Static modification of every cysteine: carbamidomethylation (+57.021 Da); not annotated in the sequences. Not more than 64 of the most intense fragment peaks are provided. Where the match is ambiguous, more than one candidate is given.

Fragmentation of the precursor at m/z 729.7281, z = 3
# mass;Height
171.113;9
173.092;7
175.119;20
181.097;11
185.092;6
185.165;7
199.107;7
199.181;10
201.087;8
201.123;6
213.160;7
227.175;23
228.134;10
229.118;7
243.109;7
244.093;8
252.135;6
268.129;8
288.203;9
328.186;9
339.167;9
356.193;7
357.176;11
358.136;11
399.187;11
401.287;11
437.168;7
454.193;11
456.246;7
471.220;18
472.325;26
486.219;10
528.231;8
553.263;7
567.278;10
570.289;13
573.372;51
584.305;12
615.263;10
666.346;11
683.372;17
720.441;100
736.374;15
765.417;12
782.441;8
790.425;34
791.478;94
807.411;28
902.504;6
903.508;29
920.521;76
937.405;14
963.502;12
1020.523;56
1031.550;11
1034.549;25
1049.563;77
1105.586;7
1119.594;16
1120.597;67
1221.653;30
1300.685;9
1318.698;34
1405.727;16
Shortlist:
#1 LNQDLVVSPTAEEAFTALLR, confident
Elemental formula: C97H159N25O32
Share of listed intensity explained: 76%
Bonds covered: 18 of 19
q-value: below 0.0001
Protein: Proline--tRNA ligase (proS, A0A0B7H3D2)
Location: 100-119
Marked peaks: 720.44 y(6)+, 791.48 y(7)+, 1049.56 y(9)+, 920.52 y(8)+, 1120.60 y(10)+, 573.37 y(5)+, 1318.70 y(12)+, 1221.65 y(11)+, 472.33 y(4)+, 227.18 int. LL, 175.12 y(1)+, 471.22 b(4)+, 683.37 b(6)+, 1405.73 y(13)+, 584.31 b(5)+, 765.42 b(7)-NH3+, 1031.55 y(9)-H2O+, 454.19 b(4)-NH3+, 666.35 b(6)-NH3+, 358.14 int. NQD, 181.10 int. PT-H2O, 357.18 int. QDL, 401.29 y(3)+, 399.19 int. PTAE, 199.18 int. LL-CO, 567.28 b(5)-NH3+, 228.13 b(2)+, 288.20 y(2)+, 1300.69 y(12)-H2O+, 339.17 b(3)-NH3+, 328.19 int. DLV, 171.11 int. PT-CO, 201.09 int. AE, 528.23 int. PTAEE, 782.44 b(7)+, 244.09 int. QD, 185.17 int. LV-CO, 356.19 b(3)+, 173.09 int. TA, 229.12 int. DL, 243.11 int. NQ, 456.25 int. QDLV, 213.16 int. LV, 199.11 int. PT, 185.09 int. SP, 201.12 int. DL-CO, 902.50 y(8)-H2O+

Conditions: Experimental condition: organism: Treponema phagedenis; material: cell pellet. enzyme=trypsin. Spectrometer: Q Exactive.